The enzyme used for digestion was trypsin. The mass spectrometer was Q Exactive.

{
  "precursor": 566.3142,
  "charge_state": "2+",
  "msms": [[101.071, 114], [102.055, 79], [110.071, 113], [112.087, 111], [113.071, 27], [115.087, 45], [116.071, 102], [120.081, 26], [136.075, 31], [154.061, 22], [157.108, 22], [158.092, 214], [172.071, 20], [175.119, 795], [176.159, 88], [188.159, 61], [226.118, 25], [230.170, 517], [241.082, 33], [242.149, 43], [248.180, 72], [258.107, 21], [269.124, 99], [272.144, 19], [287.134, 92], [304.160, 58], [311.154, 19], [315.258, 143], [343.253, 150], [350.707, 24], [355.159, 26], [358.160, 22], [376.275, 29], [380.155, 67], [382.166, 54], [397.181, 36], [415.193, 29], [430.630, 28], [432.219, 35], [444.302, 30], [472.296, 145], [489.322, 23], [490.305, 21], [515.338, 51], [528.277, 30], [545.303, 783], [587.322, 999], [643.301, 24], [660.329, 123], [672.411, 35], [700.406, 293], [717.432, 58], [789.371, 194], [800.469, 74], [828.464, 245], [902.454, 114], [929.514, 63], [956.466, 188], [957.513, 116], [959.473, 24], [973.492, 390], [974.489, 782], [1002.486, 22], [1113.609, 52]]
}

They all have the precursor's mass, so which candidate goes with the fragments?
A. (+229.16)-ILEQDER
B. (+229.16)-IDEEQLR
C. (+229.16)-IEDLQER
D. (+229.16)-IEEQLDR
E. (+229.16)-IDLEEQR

Answer: C
b and y ions matched: 6 for A, 6 for B, 12 for C, 6 for D and 6 for E.

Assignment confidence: 99%
Fragment ions: 175.12 [y1] | 304.16 [y2] | 432.22 [y3] | 545.30 [y4] | 660.33 [y5] | 789.37 [y6] | 343.25 [b1] | 472.30 [b2] | 587.32 [b3] | 700.41 [b4] | 828.46 [b5] | 957.51 [b6] | 157.11 [y1-H2O] | 158.09 [y1-NH3] | 287.13 [y2-NH3] | 415.19 [y3-NH3] | 528.28 [y4-NH3] | 643.30 [y5-NH3] | 315.26 [a1] | 444.30 [a2] | 672.41 [a4] | 800.47 [a5] | 929.51 [a6] | 242.15 [int LQ] | 258.11 [int QE] | 358.16 [int EDL] | 101.07 [immonium Q] | 102.06 [immonium E] | 112.09 [immonium R-NH3] | 230.17 [intact tag]